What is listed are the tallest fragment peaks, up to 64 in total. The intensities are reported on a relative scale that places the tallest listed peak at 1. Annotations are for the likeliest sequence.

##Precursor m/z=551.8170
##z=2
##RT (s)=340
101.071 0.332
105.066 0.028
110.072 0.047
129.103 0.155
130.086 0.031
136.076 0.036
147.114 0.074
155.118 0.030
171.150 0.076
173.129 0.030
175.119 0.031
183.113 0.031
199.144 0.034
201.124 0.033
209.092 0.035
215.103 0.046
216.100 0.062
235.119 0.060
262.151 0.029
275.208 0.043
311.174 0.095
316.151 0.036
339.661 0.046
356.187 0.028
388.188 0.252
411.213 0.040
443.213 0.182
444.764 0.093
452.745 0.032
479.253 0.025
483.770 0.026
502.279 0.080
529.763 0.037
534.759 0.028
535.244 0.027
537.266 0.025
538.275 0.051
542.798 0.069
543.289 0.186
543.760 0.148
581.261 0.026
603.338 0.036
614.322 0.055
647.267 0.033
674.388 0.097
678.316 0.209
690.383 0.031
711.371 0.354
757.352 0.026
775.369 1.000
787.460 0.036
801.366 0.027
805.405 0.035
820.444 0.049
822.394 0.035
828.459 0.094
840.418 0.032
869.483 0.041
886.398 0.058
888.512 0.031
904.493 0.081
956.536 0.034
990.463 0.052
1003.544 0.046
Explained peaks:
mz,ion
543.289,prec-NH3++
129.103,y1-H2O+
674.388,y7+
444.764,y9++
502.279,y10++
147.114,y1+
542.798,prec-H2O++
215.103,b2+
1003.544,y10+
316.151,b3+
603.338,y6+
787.460,y8+
201.124,y2-NH3+
130.086,y1-NH3+
888.512,y9+
What it could be:
* VDTLAKEGAAK | fairly confident, 90%
Monoisotopic mass: 1101.6030 Da; Share of listed intensity explained: 20%; Bonds covered: 6 of 10; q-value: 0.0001; From protein: Methyl-accepting chemotaxis protein (DEACI_0123, A0A8S0XUJ7); Species: Acididesulfobacillus acetoxydans; Measured neutral mass: 1101.619 Da
Further peaks fit a co-eluting peptide: ISQPPEM(+15.99)TGK, 2+, precursor 552.28. Ions: y5+ 581.261, y6+ 678.316, y7+ 775.369, y9+ 990.463

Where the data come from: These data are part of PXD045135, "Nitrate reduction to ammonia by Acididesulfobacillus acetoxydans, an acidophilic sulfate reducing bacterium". Sample origin: Acididesulfobacillus acetoxydans. Experimental condition: strain: DSM 29876; material: cells; medium: anoxic basal medium with glycerol and yeast extract; time: mid-exponential phase; treatment: sulfate as electron acceptor (20 mM sulfate). For digestion, trypsin was used. Acquisition details: instrument Orbitrap Exploris 480, fragmentation HCD.